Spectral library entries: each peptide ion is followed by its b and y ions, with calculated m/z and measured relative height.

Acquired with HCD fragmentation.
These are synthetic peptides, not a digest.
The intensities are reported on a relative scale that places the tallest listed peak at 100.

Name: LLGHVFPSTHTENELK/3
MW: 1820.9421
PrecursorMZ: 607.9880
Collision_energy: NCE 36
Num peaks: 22
147.113 100 y1
227.175 27 b2
260.197 82 y2
421.256 49 b4
435.719 22 y7²⁺
486.243 10 y8²⁺
503.282 18 y4
520.324 42 b5
545.296 6 b10²⁺
578.286 84 y10²⁺
632.325 30 y5
651.820 49 y11²⁺
667.393 41 b6
701.354 7 y12²⁺
717.362 18 b13²⁺
733.373 83 y6
781.884 17 b14²⁺
870.432 40 y7
971.479 10 y8
1058.511 20 y9
1155.564 56 y10
1302.632 22 y11

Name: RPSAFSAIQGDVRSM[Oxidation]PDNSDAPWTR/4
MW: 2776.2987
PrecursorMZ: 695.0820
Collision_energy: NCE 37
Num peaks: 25
175.119 18 y1
276.167 4 y2
280.153 11 y4²⁺
323.669 4 b6²⁺
359.188 5 b7²⁺
412.230 5 b4
462.246 9 y3
559.299 42 y4
615.317 2 b12²⁺
630.336 65 y5
646.331 23 b6
693.368 4 b13²⁺
717.368 100 b7
745.363 12 y6
810.402 7 b15²⁺
824.381 15 y14²⁺
830.452 25 b8
832.395 9 y7
910.405 11 y16²⁺
916.441 3 b17²⁺
946.438 16 y8
974.434 8 y17²⁺
1130.559 4 b11
1158.517 5 y10
1158.537 5 b22²⁺

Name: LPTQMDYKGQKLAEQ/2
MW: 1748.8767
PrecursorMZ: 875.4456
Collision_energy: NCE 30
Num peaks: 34
147.076 62 y1
211.144 51 b2
276.119 25 y2
312.192 28 b3
347.156 19 y3
440.250 41 b4
460.240 21 y4
571.291 21 b5
581.782 4 b10²⁺
588.335 35 y5
590.304 4 y10²⁺
645.829 40 b11²⁺
686.318 42 b6
702.371 47 b12²⁺
716.394 5 y6
719.853 17 y12²⁺
737.890 57 b13²⁺
770.377 22 y13²⁺
773.415 52 y7
802.411 89 b14²⁺
818.904 100 y14²⁺
849.381 8 b7
901.510 31 y8
977.476 20 b8
1034.498 14 b9
1064.573 38 y9
1162.556 28 b10
1179.600 39 y10
1290.651 15 b11
1310.641 30 y11
1403.735 7 b12
1438.699 8 y12
1474.772 6 b13
1539.747 22 y13

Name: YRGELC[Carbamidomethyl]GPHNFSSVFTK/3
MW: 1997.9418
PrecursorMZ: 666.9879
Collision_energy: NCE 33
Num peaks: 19
147.113 90 y1
248.160 84 y2
320.172 7 b2
395.229 38 y3
506.236 7 b4
533.769 8 y9²⁺
535.745 78 b9²⁺
582.296 7 y10²⁺
592.767 100 b10²⁺
668.361 9 y6
709.817 52 b12²⁺
753.333 72 b13²⁺
779.350 17 b6
802.867 69 b14²⁺
836.372 62 b7
840.396 16 y15²⁺
876.402 46 b15²⁺
929.473 35 y8
1070.484 9 b9

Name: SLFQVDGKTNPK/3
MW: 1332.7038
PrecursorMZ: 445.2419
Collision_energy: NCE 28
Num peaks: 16
147.113 9 y1
201.123 26 b2
244.166 15 y2
322.690 14 y6²⁺
358.208 3 y3
380.203 4 y7²⁺
429.738 16 y8²⁺
459.256 10 y4
476.250 5 b4
493.767 18 y9²⁺
567.301 100 y10²⁺
623.843 5 y11²⁺
644.373 15 y6
759.400 43 y7
858.468 75 y8
986.527 4 y9

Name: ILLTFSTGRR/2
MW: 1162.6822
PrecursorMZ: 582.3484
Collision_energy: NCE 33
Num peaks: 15
175.119 86 y1
227.175 100 b2
340.259 13 b3
362.198 7 y6²⁺
388.242 4 y3
412.722 19 y7²⁺
441.307 7 b4
469.264 71 y8²⁺
489.289 7 y4
525.806 51 y9²⁺
576.321 21 y5
723.390 20 y6
824.437 29 y7
937.521 26 y8
989.578 17 b9

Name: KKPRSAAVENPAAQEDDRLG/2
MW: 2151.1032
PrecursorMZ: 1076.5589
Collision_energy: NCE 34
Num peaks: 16
257.197 6 b2
345.224 92 y3
460.251 100 y4
510.351 12 b4
575.278 18 y5
832.380 7 y7
838.526 5 b8
903.417 9 y8
948.464 45 y18²⁺
967.568 25 b9
982.501 20 b18²⁺
1012.511 5 y19²⁺
1039.043 7 b19²⁺
1071.506 21 y10
1081.611 17 b10
1185.549 21 y11

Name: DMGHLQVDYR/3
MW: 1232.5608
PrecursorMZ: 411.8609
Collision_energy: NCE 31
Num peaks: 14
175.119 9 y1
247.075 3 b2
338.182 100 y2
441.155 3 b4
453.209 22 y3
465.743 3 y7²⁺
494.254 10 y8²⁺
552.278 14 y4
554.239 3 b5
559.774 1 y9²⁺
680.336 20 y5
682.298 3 b6
781.366 1 b7
793.420 31 y6

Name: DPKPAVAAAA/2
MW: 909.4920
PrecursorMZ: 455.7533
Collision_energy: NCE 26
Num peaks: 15
161.092 43 y2
213.087 2 b2
232.129 6 y3
303.166 2 y4
304.674 2 b6²⁺
340.192 39 b7²⁺
341.182 4 b3
375.711 47 b8²⁺
398.240 1 y9²⁺
411.229 5 b9²⁺
509.272 4 b5
608.340 22 b6
679.377 84 b7
750.414 100 b8
821.452 9 b9

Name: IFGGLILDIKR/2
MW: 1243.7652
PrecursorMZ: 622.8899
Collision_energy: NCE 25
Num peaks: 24
175.119 11 y1
261.160 51 b2
303.214 5 y2
318.181 9 b3
375.203 24 b4
379.250 2 y6²⁺
416.298 13 y3
435.792 2 y7²⁺
464.303 10 y8²⁺
488.287 30 b5
492.814 73 y9²⁺
531.325 21 y4
566.348 100 y10²⁺
601.371 18 b6
644.409 54 y5
714.455 3 b7
757.493 48 y6
829.482 4 b8
870.577 8 y7
927.599 10 y8
942.566 2 b9
984.620 94 y9
1070.661 1 b10
1131.688 12 y10

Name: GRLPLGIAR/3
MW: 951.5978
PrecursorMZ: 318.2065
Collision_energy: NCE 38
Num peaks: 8
175.119 36 y1
214.130 91 b2
246.156 27 y2
327.214 100 b3
359.240 6 y3
416.262 55 y4
529.346 5 y5
594.372 3 b6

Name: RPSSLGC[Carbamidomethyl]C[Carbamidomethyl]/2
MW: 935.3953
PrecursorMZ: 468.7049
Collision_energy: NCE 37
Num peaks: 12
179.048 100 y1
254.161 6 b2
271.158 1 b5²⁺
299.669 3 b6²⁺
339.079 12 y2
341.193 3 b3
396.101 1 y3
428.225 21 b4
509.185 1 y4
541.309 25 b5
598.331 63 b6
758.361 17 b7